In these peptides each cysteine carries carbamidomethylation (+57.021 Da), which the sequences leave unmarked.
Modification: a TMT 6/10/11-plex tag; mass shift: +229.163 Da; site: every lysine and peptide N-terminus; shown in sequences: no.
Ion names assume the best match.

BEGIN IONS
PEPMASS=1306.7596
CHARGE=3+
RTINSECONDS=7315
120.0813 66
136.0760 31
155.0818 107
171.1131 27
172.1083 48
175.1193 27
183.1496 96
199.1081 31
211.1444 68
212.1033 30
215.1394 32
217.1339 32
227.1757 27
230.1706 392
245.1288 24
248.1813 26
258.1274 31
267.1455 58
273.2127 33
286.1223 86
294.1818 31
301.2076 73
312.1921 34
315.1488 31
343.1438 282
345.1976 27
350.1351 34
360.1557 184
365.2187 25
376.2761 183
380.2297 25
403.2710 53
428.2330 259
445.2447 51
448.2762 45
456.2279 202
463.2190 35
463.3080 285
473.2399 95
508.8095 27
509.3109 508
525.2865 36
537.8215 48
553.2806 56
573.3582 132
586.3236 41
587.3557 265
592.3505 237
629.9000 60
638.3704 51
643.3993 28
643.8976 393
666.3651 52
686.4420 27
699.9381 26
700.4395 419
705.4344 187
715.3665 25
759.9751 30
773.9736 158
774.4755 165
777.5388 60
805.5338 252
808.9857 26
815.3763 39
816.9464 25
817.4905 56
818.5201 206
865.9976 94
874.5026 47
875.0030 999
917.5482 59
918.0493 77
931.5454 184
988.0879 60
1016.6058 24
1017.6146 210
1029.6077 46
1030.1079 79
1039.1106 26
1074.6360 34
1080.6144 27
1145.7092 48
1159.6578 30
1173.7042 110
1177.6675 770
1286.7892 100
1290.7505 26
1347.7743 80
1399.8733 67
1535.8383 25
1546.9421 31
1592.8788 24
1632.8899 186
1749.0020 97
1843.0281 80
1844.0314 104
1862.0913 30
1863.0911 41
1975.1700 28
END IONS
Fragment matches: 875.0030 = b12²⁺ | 1177.6675 = y8 | 509.3109 = b5²⁺ | 700.4395 = b9²⁺ | 643.8976 = b8²⁺ | 230.1706 = cleaved tag | 463.3080 = y2 | 343.1438 = internal-PGMG | 587.3557 = b7²⁺ | 805.5338 = b3 | 592.3505 = y3 | 1017.6146 = b5 | 818.5201 = y5 | 456.2279 = internal-PGMGI | 705.4344 = y4 | 1632.8899 = y13 | 931.5454 = b13²⁺ | 360.1557 = internal-PFD | 376.2761 = y1 | 774.4755 = b10²⁺ 13C | 773.9736 = b10²⁺ | 1173.7042 = b7 | 155.0818 = internal-PG | 1844.0314 = y15 13C | 1286.7892 = b8 | 1749.0020 = b12 | 183.1496 = internal-PL-CO | 473.2399 = internal-IPFD | 865.9976 = b12-H2O²⁺ | 286.1223 = internal-PGM | 1843.0281 = y15 | 1347.7743 = y10 | 1030.1079 = b15-NH3²⁺ | 301.2076 = b1 | 211.1444 = internal-PL | 1399.8733 = b9 | 120.0813 = imm(F) | 988.0879 = b14²⁺ | 777.5388 = a3 | 553.2806 = internal-PLPGMG | 817.4905 = b11²⁺ | 403.2710 = b3²⁺ | 537.8215 = b6²⁺ | 1145.7092 = a7 | 1029.6077 = b15-H2O²⁺ | 448.2762 = b2 | 586.3236 = internal-PFDII | 1863.0911 = b13 13C | 463.2190 = internal-LFSD | 312.1921 = internal-LTP | 350.1351 = internal-FSD | 1074.6360 = b6 | 273.2127 = a1 | 217.1339 = internal-PF-CO | 215.1394 = internal-LT | 1546.9421 = b10 | 294.1818 = internal-LTP-H2O | 199.1081 = internal-TP | 1159.6578 = y8-H2O | 1862.0913 = b13 | 1975.1700 = b14 | 1080.6144 = y7 | 227.1757 = internal-IL | 171.1131 = internal-GI | 1290.7505 = y9 | 816.9464 = y13²⁺ | 1535.8383 = y12 | 365.2187 = internal-PLPG | 715.3665 = internal-PFDIIE | 245.1288 = internal-PF
Rank 1: AFKPDGVILFSDILTPLPGMGIPFDIIESK [probable]
Modifications: only the fixed ones
Formula: C177[13C]12H300N35[15N]3O48S
Matched intensity: 87%
Cleavages seen: 25 of 29
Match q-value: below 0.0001
From protein: Uroporphyrinogen decarboxylase (hemE, P16891)
Species: Synechococcus elongatus
Precursor neutral mass: 3917.257 Da

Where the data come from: Organism(s): Synechococcus elongatus PCC 7942 = FACHB-805. Sample conditions: strain: PCC 7942; method: TMT labelling, nanoLC-MS/MS Q Exactive HF-X, HCD DDA; mixed conditions: uninduced, 2 h induced, 4 h induced degron system (3 replicates each). The proteins were cleaved with trypsin.